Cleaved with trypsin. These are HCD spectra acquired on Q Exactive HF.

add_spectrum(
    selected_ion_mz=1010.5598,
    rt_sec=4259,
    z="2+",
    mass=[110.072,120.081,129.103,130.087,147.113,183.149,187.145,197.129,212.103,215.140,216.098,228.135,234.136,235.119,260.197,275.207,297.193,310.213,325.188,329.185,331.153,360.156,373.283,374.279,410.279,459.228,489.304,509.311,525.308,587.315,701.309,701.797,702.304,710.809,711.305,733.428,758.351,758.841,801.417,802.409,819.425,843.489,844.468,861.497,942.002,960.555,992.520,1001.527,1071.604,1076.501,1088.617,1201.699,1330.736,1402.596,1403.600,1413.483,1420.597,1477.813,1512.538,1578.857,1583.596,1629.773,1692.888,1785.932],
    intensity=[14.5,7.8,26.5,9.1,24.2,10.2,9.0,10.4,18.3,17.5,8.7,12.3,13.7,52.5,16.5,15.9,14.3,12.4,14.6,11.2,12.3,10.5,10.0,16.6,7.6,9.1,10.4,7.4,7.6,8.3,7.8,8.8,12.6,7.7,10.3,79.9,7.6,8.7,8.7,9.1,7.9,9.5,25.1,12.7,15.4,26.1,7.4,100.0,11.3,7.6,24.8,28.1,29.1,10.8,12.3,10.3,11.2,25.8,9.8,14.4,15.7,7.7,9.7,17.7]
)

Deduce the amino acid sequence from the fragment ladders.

For the precursor at m/z 1010.5598 in charge state 2+, the neutral mass is 2019.105 Da.

y ladder, read from the C-terminal end, beginning with water plus a proton (19.018):
y1 147.113: +128.095 = K
y2 275.207: +128.094 = K
y3 374.279: +99.072 = V
y4 489.304: +115.025 = D
y6 733.428: +244.124 = a gap, perhaps F + P, or L/I + M
y7 861.497: +128.069 = Q
y8 960.555: +99.058 = V
y9 1088.617: +128.062 = Q
y10 1201.699: +113.082 = L/I
y11 1330.736: +129.037 = E
y12 1477.813: +147.077 = F
y13 1578.857: +101.044 = T
y14 1692.888: +114.031 = N
Subtract the last y ion from the whole peptide (MH+): 327.22 = a gap (residues unknown)

b series, read from the N-terminus, starting from a proton (1.007):
b2 215.140: +214.133 = a gap, perhaps L/I + T
b ion 819.425: +604.285 = a gap (residues unknown)

The complement of y 1692.888 lies 113.09 from b 215.140: L/I

Partial sequence: (214.133 Da)LNTFELQVQ(244.124 Da)DVKK. Mass does not tell L from I, so L stands for either.

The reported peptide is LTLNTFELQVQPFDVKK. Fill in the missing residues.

214.133: LT, 214.132 by calculation
244.124: PF, 244.121 by calculation
The peptide's calculated mass is 2019.104 Da.

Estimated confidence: very high
Fragment annotation: {"120.081": "immonium F", "129.103": "y1-H2O", "130.087": "y1-NH3", "147.113": "y1", "187.145": "a2", "197.129": "b2-H2O", "215.140": "b2", "216.098": "internal NT", "228.135": "internal LN", "275.207": "y2", "310.213": "b3-H2O", "325.188": "internal VQP", "329.185": "internal TLN", "360.156": "internal PFD", "374.279": "y3", "459.228": "internal PFDV", "489.304": "y4", "525.308": "b5-H2O", "733.428": "y6", "801.417": "b7-H2O", "802.409": "b7-NH3", "819.425": "b7", "844.468": "y7-NH3", "861.497": "y7", "960.555": "y8", "1088.617": "y9", "1201.699": "y10", "1330.736": "y11", "1477.813": "y12", "1578.857": "y13", "1692.888": "y14"}